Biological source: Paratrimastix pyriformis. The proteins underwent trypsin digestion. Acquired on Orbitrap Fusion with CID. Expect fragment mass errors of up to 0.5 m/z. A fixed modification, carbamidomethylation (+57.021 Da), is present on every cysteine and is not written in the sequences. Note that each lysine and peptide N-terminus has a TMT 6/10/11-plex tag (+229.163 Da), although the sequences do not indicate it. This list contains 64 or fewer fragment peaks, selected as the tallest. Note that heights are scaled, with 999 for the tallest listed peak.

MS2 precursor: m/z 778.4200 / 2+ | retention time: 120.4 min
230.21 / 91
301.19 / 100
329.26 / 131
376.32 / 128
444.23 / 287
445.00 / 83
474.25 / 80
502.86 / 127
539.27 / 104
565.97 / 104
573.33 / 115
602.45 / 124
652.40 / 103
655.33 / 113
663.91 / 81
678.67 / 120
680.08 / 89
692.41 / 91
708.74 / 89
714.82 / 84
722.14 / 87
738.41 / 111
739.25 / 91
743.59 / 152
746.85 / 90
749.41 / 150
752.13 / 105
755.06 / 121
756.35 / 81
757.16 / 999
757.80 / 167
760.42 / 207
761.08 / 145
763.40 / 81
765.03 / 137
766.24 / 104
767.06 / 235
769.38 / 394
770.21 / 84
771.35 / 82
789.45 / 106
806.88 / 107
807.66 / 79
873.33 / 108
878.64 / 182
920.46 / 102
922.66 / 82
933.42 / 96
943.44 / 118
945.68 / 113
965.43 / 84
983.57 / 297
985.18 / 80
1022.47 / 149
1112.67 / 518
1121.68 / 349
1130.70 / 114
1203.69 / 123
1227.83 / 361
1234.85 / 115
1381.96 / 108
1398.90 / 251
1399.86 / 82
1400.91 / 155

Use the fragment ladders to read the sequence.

A neutral mass of 1554.825 Da follows from the precursor at m/z 778.4200 with charge 2+.

y ions read from the C-terminal end; the starting point is water plus a proton (19.018):
y 678.67: +659.65 = residues not identified by this step
y 749.41: +70.74 = A
y 983.57: +234.16 = a gap that may be A + Y, or F + S, or H + P, or M(+15.99) + S (this step gives no order)
y 1112.67: +129.10 = E
y 1227.83: +115.16 = D
Remaining mass between the last y ion and MH+: 328.00 = V with the terminal +229.16

b ions read from the N-terminal end; the starting point is a proton (1.007):
b1 329.26: +328.25 = V with the terminal +229.16
b2 444.23: +114.97 = D
b3 573.33: +129.10 = E
b 965.43: +392.10 = residues not identified by this step
b 1022.47: +57.04 = G
b 1121.68: +99.21 = V
b 1234.85: +113.17 = L/I
b 1381.96: +147.11 = F
Beyond the last b ion, up to the whole peptide (MH+, less water): 155.86 = R

Joining the ladders at b 965.43 and y 678.67: 87.26 = S

Sequence with mass gaps: VDE{234.16}ASGVLFR. Leu and Ile weigh the same, so both are written L.

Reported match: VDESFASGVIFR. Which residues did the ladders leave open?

Gap 234.16 -> SF (234.100)
Peptide mass: 1554.824 Da (calculated).

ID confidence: very strong
Fragment assignments:
ion	m/z
y10	1112.67
p-H2O++	769.38
y11	1227.83
b9	1121.68
y9	983.57
b2	444.23
b6 or y8-H2O	878.64
y7	749.41
b8	1022.47
b1	329.26
y6	678.67
b3	573.33
b10	1234.85
b11	1381.96
b5-H2O	789.45
a1	301.19
b7	965.43